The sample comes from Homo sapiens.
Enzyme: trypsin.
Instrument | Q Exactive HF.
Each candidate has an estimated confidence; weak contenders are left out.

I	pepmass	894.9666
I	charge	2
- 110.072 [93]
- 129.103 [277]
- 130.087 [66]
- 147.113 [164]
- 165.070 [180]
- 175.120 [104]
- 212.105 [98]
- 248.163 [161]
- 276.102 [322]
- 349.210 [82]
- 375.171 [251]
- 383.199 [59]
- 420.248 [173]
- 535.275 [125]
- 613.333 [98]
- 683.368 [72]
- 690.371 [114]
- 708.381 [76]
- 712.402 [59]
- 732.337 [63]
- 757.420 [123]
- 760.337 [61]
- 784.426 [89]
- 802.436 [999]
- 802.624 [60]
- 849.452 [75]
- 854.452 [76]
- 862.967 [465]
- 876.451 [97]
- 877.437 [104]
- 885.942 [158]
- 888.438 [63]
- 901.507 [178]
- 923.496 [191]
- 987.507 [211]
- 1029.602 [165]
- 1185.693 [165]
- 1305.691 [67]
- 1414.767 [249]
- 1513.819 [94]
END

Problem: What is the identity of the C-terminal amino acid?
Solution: K = lysine.

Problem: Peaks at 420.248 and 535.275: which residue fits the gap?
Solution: Subtraction gives 115.027, which matches the residue mass of aspartate (D) (115.027).

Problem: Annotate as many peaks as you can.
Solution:
y8 802.436
parent-CH4SO²⁺ 862.967
b2 276.102
y1-H2O 129.103
b3 375.171
y15 1414.767
b10 987.507
b10-CH4SO 923.496
y9 901.507
y4 420.248
y12 1185.693
y10 1029.602
y1 147.113
y2 248.163
y5 535.275
y16²⁺ 757.420
b2-CH4SO 212.105
y16 1513.819
y8-H2O 784.426
y3 349.210
b14-CH4SO 1305.691
y1-NH3 130.087
a8 732.337
b9 888.438
b8 760.337

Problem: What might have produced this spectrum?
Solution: M[Oxidation]QVGGDGVKVPGIDATTK [99%]

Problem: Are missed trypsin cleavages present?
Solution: Missed cleavages: 1; C-terminal to K9.

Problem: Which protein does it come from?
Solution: Neuroblast differentiation-associated protein AHNAK (AHNAK, Q09666), residues 5338 to 5355.

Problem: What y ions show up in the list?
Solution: y1, y2, y3, y4, y5, y8, y9, y10, y12, y15 and y16.

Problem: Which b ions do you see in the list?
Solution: b2, b3, b8, b9 and b10.